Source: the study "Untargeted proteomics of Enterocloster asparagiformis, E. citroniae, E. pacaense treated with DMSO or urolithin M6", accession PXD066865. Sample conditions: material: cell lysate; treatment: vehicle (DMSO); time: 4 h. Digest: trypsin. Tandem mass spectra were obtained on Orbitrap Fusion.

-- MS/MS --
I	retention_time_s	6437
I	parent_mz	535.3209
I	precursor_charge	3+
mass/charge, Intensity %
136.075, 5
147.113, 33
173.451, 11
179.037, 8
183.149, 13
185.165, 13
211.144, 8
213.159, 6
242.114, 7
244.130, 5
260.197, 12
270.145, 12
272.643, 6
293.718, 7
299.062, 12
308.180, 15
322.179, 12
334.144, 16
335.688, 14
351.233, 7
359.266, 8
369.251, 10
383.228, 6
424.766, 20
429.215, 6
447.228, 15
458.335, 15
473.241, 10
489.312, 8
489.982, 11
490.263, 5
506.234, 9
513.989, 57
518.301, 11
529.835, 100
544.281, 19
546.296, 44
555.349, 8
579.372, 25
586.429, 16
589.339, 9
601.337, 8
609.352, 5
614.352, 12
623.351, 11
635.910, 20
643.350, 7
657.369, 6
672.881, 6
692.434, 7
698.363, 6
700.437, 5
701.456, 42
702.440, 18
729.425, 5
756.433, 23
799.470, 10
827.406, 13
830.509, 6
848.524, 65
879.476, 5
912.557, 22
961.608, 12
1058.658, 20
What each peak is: {"147.113": "y1", "260.197": "y2", "359.266": "y3", "458.335": "y4", "586.429": "y5", "293.718": "y5 2+", "701.456": "y6", "351.233": "y6 2+", "848.524": "y7", "424.766": "y7 2+", "961.608": "y8", "1058.658": "y9", "529.835": "y9 2+", "579.372": "y10 2+", "635.910": "y11 2+", "334.144": "b2", "447.228": "b3", "546.296": "b4", "643.350": "b5", "322.179": "b5 2+", "756.433": "b6", "623.351": "b10 2+", "672.881": "b11 2+", "729.425": "b12 2+", "830.509": "y7-H2O", "270.145": "b2-CH4SO", "383.228": "b3-CH4SO", "429.215": "b3-H2O", "692.434": "b6-CH4SO", "518.301": "a4", "513.989": "precursor-CH4SO 3+", "183.149": "PL-CO internal", "185.165": "LV-CO internal", "211.144": "PL internal", "213.159": "LV internal", "244.130": "DK internal", "473.241": "PLFD internal", "490.263": "FDKV internal", "601.337": "PLFDK internal"}
First choice: M[+15.9949]K[+58.0055]LVPLFDKVVLK [favoured]